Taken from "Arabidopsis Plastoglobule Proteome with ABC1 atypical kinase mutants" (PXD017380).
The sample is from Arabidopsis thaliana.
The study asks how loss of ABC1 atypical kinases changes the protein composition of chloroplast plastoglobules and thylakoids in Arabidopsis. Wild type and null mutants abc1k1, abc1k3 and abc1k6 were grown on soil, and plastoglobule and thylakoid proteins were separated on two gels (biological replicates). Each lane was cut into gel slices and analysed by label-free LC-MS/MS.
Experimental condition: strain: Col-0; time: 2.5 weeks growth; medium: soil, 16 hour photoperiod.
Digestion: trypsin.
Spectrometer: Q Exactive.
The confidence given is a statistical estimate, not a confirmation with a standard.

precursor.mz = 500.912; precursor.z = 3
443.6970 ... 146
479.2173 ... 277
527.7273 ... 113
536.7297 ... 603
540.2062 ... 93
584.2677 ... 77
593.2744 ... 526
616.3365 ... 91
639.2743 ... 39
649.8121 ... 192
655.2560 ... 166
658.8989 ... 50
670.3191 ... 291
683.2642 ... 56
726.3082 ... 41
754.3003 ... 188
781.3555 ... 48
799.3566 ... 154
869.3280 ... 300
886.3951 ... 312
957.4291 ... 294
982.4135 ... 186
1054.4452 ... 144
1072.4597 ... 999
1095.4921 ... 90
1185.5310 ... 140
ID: TTLIDASEHDVDGK
ID confidence: very strong
Not ruled out: none in contention
PTMs: none
Theoretical neutral mass: 1499.7104 Da
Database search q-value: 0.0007
Source protein: PsbP-like protein 1, chloroplastic (PPL1, P82538)
Location: 158-171
Neutral mass: 1499.714 Da
Labelled peaks: 443.6970 is y8 2+, 479.2173 is y9 2+, 527.7273 is y10-H2O 2+, 536.7297 is y10 2+, 584.2677 is y11-H2O 2+, 593.2744 is y11 2+, 649.8121 is y12 2+, 670.3191 is y6, 781.3555 is y7-H2O, 799.3566 is y7, 886.3951 is y8, 957.4291 is y9, 1054.4452 is y10-H2O, 1072.4597 is y10, 1185.5310 is y11